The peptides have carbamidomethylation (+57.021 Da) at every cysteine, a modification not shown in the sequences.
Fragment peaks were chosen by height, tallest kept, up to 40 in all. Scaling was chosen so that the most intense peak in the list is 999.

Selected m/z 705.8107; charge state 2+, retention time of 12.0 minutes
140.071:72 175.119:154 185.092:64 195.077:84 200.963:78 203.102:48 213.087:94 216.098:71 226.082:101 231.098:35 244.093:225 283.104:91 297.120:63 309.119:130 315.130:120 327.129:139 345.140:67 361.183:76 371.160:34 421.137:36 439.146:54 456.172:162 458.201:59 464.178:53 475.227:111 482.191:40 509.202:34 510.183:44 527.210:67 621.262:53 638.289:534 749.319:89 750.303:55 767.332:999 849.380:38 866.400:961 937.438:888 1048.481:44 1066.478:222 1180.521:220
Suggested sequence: ETNEAVEYNGER 99%
Modified residues: none
Explained intensity: 88%
Cleavages seen: 9 of 11
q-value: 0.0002
From protein: Protein disulfide-isomerase (LOC551435, A0A7M7SQD3)
Residues: 447-458
Taxon: Apis mellifera
Observed mass: 1409.607 Da
Residues the ladder does not order: E1-T2, G10-E11
Fragment matches: 767.332 y6 | 866.400 y7 | 937.438 y8 | 638.289 y5 | 244.093 NE internal | 1066.478 y9 | 1180.521 y10 | 456.172 b4-H2O | 175.119 y1 | 327.129 b3-H2O | 315.130 NEA internal | 475.227 y4 | 226.082 NE-H2O internal | 213.087 b2-H2O | 749.319 y6-H2O | 361.183 y3 | 216.098 TN internal | 527.210 b5-H2O | 345.140 b3 | 297.120 NEA-H2O internal | 458.201 y4-NH3 | 750.303 y6-NH3 | 621.262 y5-NH3 | 464.178 EYNG internal | 203.102 a2 | 849.380 y7-NH3 | 231.098 b2

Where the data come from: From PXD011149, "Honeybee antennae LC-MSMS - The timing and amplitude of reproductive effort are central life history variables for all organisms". The specimen is from Apis mellifera. Proteins were subjected to digestion with trypsin. Run on Q Exactive.